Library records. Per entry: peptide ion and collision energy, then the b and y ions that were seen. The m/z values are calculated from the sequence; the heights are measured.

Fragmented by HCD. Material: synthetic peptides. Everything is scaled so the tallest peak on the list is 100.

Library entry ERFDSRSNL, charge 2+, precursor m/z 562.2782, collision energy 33
132.102	5	y1
246.145	3	y2
286.151	14	b2
333.177	3	y3
396.193	18	b6^2
439.709	8	b7^2
496.731	35	b8^2
497.757	74	y8^2
548.246	87	b4
576.310	100	y5
635.278	4	b5
691.337	18	y6
838.405	36	y7

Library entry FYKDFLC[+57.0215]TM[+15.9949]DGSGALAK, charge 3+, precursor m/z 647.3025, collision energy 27
147.113	51	y1
218.150	29	y2
230.150	7	y5^2
311.139	13	b2
331.234	12	y3
407.710	13	b6^2
433.208	11	y9^2
439.234	6	b3
459.293	20	y5
483.732	43	y10^2
487.726	8	b7^2
546.325	17	y6
554.261	12	b4
563.747	35	y11^2
603.346	60	y7
620.289	25	y12^2
701.329	34	b5
718.373	100	y8
814.413	75	b6
815.384	72	y15^2
865.408	62	y9
896.916	11	y16^2
966.456	41	y10
974.444	16	b7
1075.492	6	b8
1126.487	14	y11

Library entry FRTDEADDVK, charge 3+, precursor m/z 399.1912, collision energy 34
147.113	56	y1
238.621	1	y4^2
246.181	70	y2
260.629	9	b4^2
274.140	1	y5^2
304.177	21	b2
361.208	18	y3
405.224	8	b3
476.235	34	y4
520.251	100	b4
547.272	22	y5
649.294	44	b5
676.315	3	y6
720.331	4	b6
835.358	3	b7
950.385	1	b8

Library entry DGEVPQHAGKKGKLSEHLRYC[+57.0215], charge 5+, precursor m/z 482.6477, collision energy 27
173.056	21	b2
179.048	68	y1
302.098	34	b3
374.682	8	y5^2
464.247	11	y11^3
498.213	5	y3
498.219	5	b5
549.631	21	y14^3
595.318	49	y15^3
611.297	16	y4
638.004	21	y16^3
638.006	21	b18^3
670.355	100	y17^3
695.867	7	y11^2
748.356	7	y5
892.473	13	y15^2

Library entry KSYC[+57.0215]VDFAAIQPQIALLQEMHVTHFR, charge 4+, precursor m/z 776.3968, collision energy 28
175.119	4	y1
322.187	4	y2
398.714	2	y6^2
450.700	3	b7^2
459.246	5	y3
464.235	2	y7^2
486.218	6	b8^2
521.737	5	b9^2
528.756	1	y8^2
539.228	2	b4
560.294	11	y4
578.279	2	b10^2
592.785	2	y9^2
607.326	23	y15^3
638.297	2	b5
649.327	5	y10^2
659.362	6	y5
705.869	5	y11^2
741.388	17	y12^2
753.324	7	b6
796.421	8	y6
797.930	17	y13^2
811.406	1	b14^2
848.431	1	b22^3
861.959	6	y14^2
900.392	9	b7
910.485	100	y15^2
927.462	6	y7
971.429	18	b8
974.515	5	y16^2
1031.057	3	y17^2
1042.466	53	b9
1056.504	6	y8
1066.575	1	y18^2
1155.550	14	b10
1184.563	11	y9
1283.609	9	b11
1297.647	7	y10
1410.731	4	y11
1481.768	4	y12
1594.852	2	y13

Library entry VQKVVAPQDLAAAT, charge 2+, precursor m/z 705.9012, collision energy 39
120.066	40	y1
191.103	33	y2
228.134	100	b2
262.140	3	y3
333.177	1	y4
356.229	30	b3
361.732	5	b7^2
425.761	7	b8^2
455.298	69	b4
483.274	61	b9^2
539.816	3	b10^2
554.366	47	b5
575.335	2	b11^2
625.403	69	b6
722.456	2	b7
786.399	3	y8
850.515	4	b8
965.541	43	b9
1078.625	3	b10

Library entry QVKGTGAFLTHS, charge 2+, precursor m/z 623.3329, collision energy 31
228.134	20	b2
243.109	100	y2
344.156	50	y3
356.229	1	b3
413.251	2	b4
457.241	20	y4
509.769	67	y10^2
559.304	10	y11^2
570.812	18	b11^2
571.320	22	b6
604.309	13	y5
642.357	2	b7
732.367	27	y7
789.425	6	b8
833.415	18	y8
890.437	78	y9
902.509	5	b9
1003.557	10	b10
1018.532	67	y10